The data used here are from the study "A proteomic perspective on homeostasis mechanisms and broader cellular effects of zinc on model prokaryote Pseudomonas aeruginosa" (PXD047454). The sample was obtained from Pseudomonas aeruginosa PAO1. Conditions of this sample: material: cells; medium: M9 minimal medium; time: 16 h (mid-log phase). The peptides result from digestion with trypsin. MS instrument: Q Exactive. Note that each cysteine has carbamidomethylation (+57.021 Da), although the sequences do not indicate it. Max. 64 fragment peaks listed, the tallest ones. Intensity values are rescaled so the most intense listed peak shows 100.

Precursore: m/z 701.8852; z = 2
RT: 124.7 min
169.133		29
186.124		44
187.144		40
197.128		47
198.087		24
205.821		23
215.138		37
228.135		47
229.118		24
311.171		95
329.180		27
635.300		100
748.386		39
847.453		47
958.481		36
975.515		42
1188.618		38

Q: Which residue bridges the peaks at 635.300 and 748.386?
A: The peaks are 113.086 apart, matching leucine or isoleucine (L/I) with residue mass 113.084.

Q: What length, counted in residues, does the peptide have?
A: 12 residues in total.

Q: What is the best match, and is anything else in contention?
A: ITNVQVIMEVEK (confident)

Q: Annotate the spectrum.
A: y(5) (635.30); y(6) (748.39); y(7) (847.45); y(8) (975.52); y(10) (1188.62); b(2) (215.14); b(3) (329.18); y(8)-NH3 (958.48); b(2)-H2O (197.13); b(3)-H2O (311.17); a(2) (187.14); int. VQ (228.14); int. EV (229.12)

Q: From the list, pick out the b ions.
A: b2 and b3.